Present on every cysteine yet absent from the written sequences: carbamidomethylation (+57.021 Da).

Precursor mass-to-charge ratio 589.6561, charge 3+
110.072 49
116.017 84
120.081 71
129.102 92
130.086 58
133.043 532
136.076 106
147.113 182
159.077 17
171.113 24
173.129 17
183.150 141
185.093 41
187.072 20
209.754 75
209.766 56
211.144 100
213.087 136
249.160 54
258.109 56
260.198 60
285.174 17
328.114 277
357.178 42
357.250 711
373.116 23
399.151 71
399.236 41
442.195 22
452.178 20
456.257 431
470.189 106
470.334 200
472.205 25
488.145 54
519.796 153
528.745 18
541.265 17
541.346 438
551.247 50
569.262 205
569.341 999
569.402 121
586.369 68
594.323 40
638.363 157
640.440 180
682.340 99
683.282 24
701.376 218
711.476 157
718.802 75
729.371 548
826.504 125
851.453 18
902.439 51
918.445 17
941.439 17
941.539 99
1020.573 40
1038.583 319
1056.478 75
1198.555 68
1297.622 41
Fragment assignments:
mz,ion
147.113,y1 +K
260.198,y2 +I
357.250,y3 +P
470.334,y4 +I
569.402,y5 +V
640.440,y6 +A
711.476,y7 +A
826.504,y8 +D
941.539,y9 +D
1038.583,y10 +P
519.796,y10++
399.236,b3 +REL
456.257,b4 +G
569.341,b5 +I
285.174,b5++
729.371,b6 +C
1056.478,b9 +PDD
528.745,b9++
1198.555,b11 +AA
1297.622,b12 +V
129.102,y1-H2O
130.086,y1-NH3
1020.573,y10-H2O
541.346,a5
701.376,a6
159.077,internal DA-CO
171.113,internal LG
183.150,internal IP-CO
185.093,internal PD-CO
187.072,internal DA
211.144,internal IP
213.087,internal PD
258.109,internal DAA
328.114,internal PDD
357.178,internal DAAV
373.116,internal CPD
399.151,internal PDDA
470.189,internal PDDAA
488.145,internal CPDD
133.043,imm. C(cam)
Call: RELGICPDDAAVIPIK
Probability correct: 99%
Mods: only the fixed ones
Precursor error: +3.9 ppm
Matched intensity: 83%
Bond coverage: 13 of 15
From protein: Prolactin-inducible protein (PIP, P12273)
Position in protein: 118-133
Protein's organism: Homo sapiens
Observed mass: 1765.946 Da
Residues whose order the peaks leave open: R1-L3

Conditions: Sample from Homo sapiens. Tandem mass spectra were obtained by HCD.